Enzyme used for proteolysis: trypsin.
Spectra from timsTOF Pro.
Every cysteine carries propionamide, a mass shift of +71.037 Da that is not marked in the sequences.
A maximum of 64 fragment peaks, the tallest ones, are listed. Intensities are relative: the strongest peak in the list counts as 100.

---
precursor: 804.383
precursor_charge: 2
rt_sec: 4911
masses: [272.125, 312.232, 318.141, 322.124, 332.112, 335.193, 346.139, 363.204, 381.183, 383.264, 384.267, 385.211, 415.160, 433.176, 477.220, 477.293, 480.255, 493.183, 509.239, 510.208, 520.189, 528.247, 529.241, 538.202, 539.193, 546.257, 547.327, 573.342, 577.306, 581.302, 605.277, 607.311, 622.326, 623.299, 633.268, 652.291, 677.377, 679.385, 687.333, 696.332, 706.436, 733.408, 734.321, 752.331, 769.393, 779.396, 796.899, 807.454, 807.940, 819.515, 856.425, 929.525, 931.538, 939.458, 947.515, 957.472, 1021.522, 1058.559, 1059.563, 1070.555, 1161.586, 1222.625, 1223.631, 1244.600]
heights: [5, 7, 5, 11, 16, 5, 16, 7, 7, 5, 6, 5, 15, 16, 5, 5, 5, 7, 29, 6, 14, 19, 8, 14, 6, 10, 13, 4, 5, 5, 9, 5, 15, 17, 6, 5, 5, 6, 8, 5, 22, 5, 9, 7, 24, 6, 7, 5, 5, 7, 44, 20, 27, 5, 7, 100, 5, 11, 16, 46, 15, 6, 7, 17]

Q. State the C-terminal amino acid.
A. Lysine, written K.

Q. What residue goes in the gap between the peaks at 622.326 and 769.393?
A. They sit 147.067 apart, and that matches phenylalanine (F) (residue mass 147.068).

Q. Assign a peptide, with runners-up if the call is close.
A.
1. ESFCITSFLCSTK (99%)

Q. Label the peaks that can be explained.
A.
- y8, 957.472
- y9, 1070.555
- y7, 856.425
- y4, 509.239
- y6, 769.393
- y10, 1244.600
- b3-H2O, 346.139
- y5, 622.326
- b4, 538.202
- b4-H2O, 520.189
- FC internal, 322.124
- b6-H2O, 734.321
- y11-H2O^2+, 687.333
- b6, 752.331
- b5-H2O, 633.268
- y8-H2O, 939.458
- y11^2+, 696.332
- y3, 335.193

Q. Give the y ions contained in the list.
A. y3, y4, y5, y6, y7, y8, y9, y10 and y11.

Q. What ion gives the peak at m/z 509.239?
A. The peak at m/z 509.239 is assigned to y4, which represents the last 4 residues (CSTK), charge 1+.

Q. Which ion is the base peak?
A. The signal at m/z 957.472 corresponds to y8, namely the last 8 residues (TSFLCSTK), charge 1+.